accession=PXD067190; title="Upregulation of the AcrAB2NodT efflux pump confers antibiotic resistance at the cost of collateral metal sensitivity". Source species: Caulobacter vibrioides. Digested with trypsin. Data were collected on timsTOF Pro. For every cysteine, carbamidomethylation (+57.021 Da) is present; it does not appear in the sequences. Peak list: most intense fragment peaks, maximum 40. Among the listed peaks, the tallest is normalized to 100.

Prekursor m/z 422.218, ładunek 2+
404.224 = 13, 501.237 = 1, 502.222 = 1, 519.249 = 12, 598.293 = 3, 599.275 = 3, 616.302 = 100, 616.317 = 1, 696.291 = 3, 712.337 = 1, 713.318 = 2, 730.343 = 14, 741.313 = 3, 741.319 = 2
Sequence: INPDTQR 99%
Molecular formula: C34H58N12O13; Calculated monoisotopic mass: 842.4246 Da; Order not fixed by the main ion series: T5-R7
Fragment annotation: 404.224 is y3; 501.237 is y4-H2O; 502.222 is y4-NH3; 519.249 is y4; 598.293 is y5-H2O; 599.275 is y5-NH3; 616.302 is y5; 712.337 is y6-H2O; 713.318 is y6-NH3; 730.343 is y6